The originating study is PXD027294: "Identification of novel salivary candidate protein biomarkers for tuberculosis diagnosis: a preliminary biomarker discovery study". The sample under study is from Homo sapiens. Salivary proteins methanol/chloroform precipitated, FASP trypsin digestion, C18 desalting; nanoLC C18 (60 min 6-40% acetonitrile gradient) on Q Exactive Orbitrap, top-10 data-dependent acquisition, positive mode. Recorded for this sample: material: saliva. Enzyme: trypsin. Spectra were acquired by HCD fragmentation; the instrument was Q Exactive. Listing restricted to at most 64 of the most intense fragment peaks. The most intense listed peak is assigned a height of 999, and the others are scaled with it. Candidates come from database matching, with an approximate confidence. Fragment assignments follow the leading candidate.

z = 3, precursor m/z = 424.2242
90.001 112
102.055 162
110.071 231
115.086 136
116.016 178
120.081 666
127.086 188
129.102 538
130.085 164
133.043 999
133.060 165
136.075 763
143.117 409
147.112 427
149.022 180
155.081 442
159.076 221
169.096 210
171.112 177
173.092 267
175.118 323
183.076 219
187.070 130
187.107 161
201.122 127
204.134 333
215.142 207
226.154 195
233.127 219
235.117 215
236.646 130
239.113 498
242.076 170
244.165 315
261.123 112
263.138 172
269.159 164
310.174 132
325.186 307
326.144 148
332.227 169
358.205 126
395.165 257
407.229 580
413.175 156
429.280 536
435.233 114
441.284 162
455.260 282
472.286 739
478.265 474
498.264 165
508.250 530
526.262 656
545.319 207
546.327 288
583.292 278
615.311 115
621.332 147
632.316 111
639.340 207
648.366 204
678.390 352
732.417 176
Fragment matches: y1 (147.112) | y2 (204.134) | y4 (472.286) | y4²⁺ (236.646) | y5 (632.316) | b2 (239.113) | b3 (326.144) | b4 (413.175) | b5 (526.262) | b6 (639.340) | y1-H2O (129.102) | y1-NH3 (130.085) | y2-NH3 (187.107) | y3-NH3 (358.205) | y4-NH3 (455.260) | b4-H2O (395.165) | b5-H2O (508.250) | b6-H2O (621.332) | a5 (498.264) | immonium H (110.071) | immonium C(cam) (133.043)
Best candidate: THSSLLC[Carbamidomethyl]PK[Carbamyl]GK
Posterior probability: 0.90
PTMs: carbamidomethylation on C7 and carbamylation on K9; Elemental formula: C53H91N17O17S; Monoisotopic mass: 1269.6500 Da; Error: +0.6 ppm; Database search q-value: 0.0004